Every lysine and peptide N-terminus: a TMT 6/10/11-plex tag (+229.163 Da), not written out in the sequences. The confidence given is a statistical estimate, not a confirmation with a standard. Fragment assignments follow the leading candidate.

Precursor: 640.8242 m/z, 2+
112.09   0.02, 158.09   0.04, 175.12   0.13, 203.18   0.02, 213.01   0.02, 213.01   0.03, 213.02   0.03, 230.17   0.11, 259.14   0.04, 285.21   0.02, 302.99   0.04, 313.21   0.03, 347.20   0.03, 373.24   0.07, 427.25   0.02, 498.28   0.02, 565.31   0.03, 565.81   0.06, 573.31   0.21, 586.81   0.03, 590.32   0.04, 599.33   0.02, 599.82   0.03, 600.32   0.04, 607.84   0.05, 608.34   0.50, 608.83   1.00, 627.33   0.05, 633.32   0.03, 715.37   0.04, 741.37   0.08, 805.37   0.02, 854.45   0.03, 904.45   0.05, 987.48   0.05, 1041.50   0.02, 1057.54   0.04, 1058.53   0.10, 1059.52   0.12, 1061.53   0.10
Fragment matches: y1 +R (175.12); y5 (590.32); y8 +NAE (904.45); b5 (805.37); y1-NH3 (158.09); y2-NH3 (259.14); y5-NH3 (573.31); b2-CH4SO (427.25); b3-CH4SO (498.28); b4-CH4SO (627.33); b5-CH4SO (741.37); b6-CH4SO (854.45); b7-H2O (987.48); parent-CH4SO++ (608.83); Imm-R-NH3 (112.09); cleaved tag (230.17)
Candidates:
1. M(ox)NAENISTR, firm, 99%
Formula: C48[13C]4H90N15[15N]O19S
Precursor error: -4.3 ppm
From protein: Nebulin (NEB, F6U1P4)
Location: 298-306
Organism: Equus caballus
Measured neutral mass: 1279.634 Da

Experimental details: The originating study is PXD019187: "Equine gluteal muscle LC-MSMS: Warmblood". Species of origin: Equus caballus. The protease used was trypsin. These spectra were measured on Q Exactive HF.